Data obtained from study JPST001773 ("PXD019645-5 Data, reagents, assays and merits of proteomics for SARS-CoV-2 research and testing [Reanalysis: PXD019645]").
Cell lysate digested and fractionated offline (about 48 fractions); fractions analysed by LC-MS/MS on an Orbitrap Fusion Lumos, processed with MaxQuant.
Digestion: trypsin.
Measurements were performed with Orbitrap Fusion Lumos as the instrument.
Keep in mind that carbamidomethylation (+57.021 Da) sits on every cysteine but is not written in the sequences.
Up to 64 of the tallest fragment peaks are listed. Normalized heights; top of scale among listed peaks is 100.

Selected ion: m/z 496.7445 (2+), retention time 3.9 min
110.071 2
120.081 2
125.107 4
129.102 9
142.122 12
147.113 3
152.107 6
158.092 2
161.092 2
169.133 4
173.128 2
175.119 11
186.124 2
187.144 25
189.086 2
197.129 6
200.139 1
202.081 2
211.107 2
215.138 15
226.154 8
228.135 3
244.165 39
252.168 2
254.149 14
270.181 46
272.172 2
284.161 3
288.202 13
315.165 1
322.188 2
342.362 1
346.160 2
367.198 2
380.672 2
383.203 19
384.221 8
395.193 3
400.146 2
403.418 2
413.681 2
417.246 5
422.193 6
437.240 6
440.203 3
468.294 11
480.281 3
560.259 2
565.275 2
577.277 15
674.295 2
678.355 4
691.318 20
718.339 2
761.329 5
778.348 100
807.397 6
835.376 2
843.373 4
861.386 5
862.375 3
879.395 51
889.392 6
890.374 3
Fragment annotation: 175.119 = y1, 288.202 = y2, 417.246 = y3, 577.277 = y4, 691.318 = y5, 346.160 = y5++, 778.348 = y6, 879.395 = y7, 440.203 = y7++, 215.138 = b2, 158.092 = y1-NH3, 674.295 = y5-NH3, 761.329 = y6-NH3, 380.672 = y6-H2O++, 861.386 = y7-H2O, 862.375 = y7-NH3, 197.129 = b2-H2O, 284.161 = b3-H2O, 187.144 = a2, 161.092 = int(TS-CO), 189.086 = int(TS), 202.081 = int(SN)
Match: LTSNCEIR 99%
Monoisotopic mass: 991.4757 Da
Precursor mass error: -1.2 ppm
Neutral mass: 991.474 Da
Stretches of unproven order: none